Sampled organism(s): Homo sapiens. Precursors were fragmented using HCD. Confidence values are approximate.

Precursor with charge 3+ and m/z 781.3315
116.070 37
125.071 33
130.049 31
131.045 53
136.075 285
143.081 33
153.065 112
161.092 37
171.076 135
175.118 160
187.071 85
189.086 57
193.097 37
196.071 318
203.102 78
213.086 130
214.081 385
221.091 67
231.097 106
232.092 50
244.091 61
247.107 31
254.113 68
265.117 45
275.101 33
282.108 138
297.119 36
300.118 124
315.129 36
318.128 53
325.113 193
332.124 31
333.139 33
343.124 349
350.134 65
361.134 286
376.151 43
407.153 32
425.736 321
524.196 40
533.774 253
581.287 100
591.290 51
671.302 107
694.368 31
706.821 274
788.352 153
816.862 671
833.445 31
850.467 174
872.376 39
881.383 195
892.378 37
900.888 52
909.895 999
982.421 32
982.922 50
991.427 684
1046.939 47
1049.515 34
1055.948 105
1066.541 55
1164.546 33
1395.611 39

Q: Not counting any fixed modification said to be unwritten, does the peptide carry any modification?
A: Yes, the peptide is modified: carbamylation on the N-terminus and carbamidomethylation on C10.

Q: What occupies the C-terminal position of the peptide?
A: R, arginine.

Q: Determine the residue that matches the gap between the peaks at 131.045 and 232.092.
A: The separation is 101.047, consistent with threonine (T) at residue mass 101.048.

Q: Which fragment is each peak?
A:
175.118 → y1
581.287 → y4
850.467 → y6
425.736 → y6++
1066.541 → y8
533.774 → y8++
591.290 → y9++
671.302 → y10++
706.821 → y11++
788.352 → y12++
816.862 → y13++
881.383 → y14++
909.895 → y15++
991.427 → y16++
1055.948 → y17++
131.045 → b1
232.092 → b2
361.134 → b3
524.196 → b4
833.445 → y6-NH3
1049.515 → y8-NH3
1164.546 → y9-NH3
1395.611 → y11-NH3
872.376 → y14-H2O++
900.888 → y15-H2O++
982.421 → y16-H2O++
982.922 → y16-NH3++
1046.939 → y17-H2O++
214.081 → b2-H2O
343.124 → b3-H2O
333.139 → a3
187.071 → internal GE
193.097 → internal YG-CO
203.102 → internal TE-CO
213.086 → internal TE-H2O
221.091 → internal YG
231.097 → internal TE
244.091 → internal GEG
332.124 → internal EYG-H2O
350.134 → internal EYG
407.153 → internal YGEG
136.075 → imm. Y

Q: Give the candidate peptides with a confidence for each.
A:
- [Carbamyl]-STEYGEGYAC[Carbamidomethyl]DTDLRGWYR (confidence 99%)

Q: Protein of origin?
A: Uromodulin (UMOD, P07911), residues 186 to 204.

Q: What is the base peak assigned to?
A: Peak at m/z 909.895, assigned y15++: the last 15 residues (GEGYACDTDLRGWYR), charge 2+.

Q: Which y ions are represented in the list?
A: y1, y4, y6, y8, y9, y10, y11, y12, y13, y14, y15, y16 and y17.